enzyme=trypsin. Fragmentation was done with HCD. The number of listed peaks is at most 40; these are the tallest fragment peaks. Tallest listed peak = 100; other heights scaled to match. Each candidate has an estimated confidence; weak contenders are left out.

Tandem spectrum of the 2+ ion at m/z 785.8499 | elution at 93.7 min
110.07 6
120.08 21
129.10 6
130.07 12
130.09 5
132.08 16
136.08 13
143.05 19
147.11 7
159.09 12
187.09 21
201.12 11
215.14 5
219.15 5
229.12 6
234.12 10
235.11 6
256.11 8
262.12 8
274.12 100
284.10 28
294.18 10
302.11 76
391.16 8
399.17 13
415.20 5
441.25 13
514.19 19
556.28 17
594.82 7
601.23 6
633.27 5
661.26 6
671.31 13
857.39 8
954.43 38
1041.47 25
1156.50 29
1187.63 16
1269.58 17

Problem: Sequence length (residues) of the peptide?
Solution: The peptide has 12 residues.

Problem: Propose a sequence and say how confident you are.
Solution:
1. DWLDSPWDDFFK (confidence 99%)

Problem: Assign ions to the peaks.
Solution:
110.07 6 n/a
120.08 21 imm F
129.10 6 y1-H2O+
130.07 12 n/a
130.09 5 y1-NH3+
132.08 16 n/a
136.08 13 n/a
143.05 19 n/a
147.11 7 y1+
159.09 12 imm W
187.09 21 n/a
201.12 11 int. LD-CO
215.14 5 n/a
219.15 5 n/a
229.12 6 int. LD
234.12 10 n/a
235.11 6 n/a
256.11 8 n/a
262.12 8 n/a
274.12 100 a2+
284.10 28 b2-H2O+
294.18 10 y2+
302.11 76 b2+
391.16 8 n/a
399.17 13 int. PWD
415.20 5 b3+
441.25 13 y3+
514.19 19 int. PWDD
556.28 17 y4+
594.82 7 n/a
601.23 6 n/a
633.27 5 n/a
661.26 6 int. PWDDF
671.31 13 y5+
857.39 8 y6+
954.43 38 y7+
1041.47 25 y8+
1156.50 29 y9+
1187.63 16 n/a
1269.58 17 y10+

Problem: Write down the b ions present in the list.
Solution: b2 and b3.

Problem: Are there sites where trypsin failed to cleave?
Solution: The peptide contains none.

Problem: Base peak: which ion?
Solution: m/z 274.12 is a2+: the first 2 residues (DW), charge 1+, minus CO.

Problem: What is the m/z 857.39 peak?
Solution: Ion y6+ is the peak at m/z 857.39: the last 6 residues (WDDFFK), charge 1+.